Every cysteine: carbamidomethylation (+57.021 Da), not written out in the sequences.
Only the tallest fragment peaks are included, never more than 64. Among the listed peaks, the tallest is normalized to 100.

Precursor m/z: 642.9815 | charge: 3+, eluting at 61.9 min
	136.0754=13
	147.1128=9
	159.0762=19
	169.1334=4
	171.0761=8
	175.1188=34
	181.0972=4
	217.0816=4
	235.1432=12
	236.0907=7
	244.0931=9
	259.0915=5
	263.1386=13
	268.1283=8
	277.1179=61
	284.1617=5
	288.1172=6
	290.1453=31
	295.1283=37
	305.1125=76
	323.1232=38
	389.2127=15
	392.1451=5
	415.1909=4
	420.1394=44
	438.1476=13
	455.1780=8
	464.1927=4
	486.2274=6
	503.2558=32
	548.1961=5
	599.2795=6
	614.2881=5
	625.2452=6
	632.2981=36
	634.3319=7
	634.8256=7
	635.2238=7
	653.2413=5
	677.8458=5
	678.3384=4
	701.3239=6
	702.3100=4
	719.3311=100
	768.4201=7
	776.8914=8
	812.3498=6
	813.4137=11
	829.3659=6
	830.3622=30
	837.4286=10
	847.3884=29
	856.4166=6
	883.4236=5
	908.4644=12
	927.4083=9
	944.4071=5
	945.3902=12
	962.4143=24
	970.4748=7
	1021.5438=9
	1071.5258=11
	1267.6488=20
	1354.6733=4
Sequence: SAESPTSPVTSDTGSTFKK
Conf.: very likely
Lower-ranked matches: nothing close
Molecular formula: C81H131N21O33
Calculated monoisotopic mass: 1925.9218 Da
Bonds covered: 9 of 18
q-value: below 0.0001
Precursor neutral mass: 1925.923 Da
Peak assignments:
- 147.1128: y1
- 768.4201: y7
- 970.4748: y9
- 1071.5258: y10
- 1267.6488: y12
- 634.3319: y12^2+
- 1354.6733: y13
- 677.8458: y13^2+
- 776.8914: y15^2+
- 159.0762: b2
- 288.1172: b3
- 856.4166: b9

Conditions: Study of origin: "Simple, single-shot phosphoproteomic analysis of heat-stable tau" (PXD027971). Organisms in this study: Macaca mulatta and Rattus norvegicus. Sample details: material: dorsolateral prefrontal cortex; time: 28.6 years of age; age group: aged; extract: heat-stable fraction, total lysate (unenriched). Enzyme used for proteolysis: trypsin. Instrument | Q Exactive.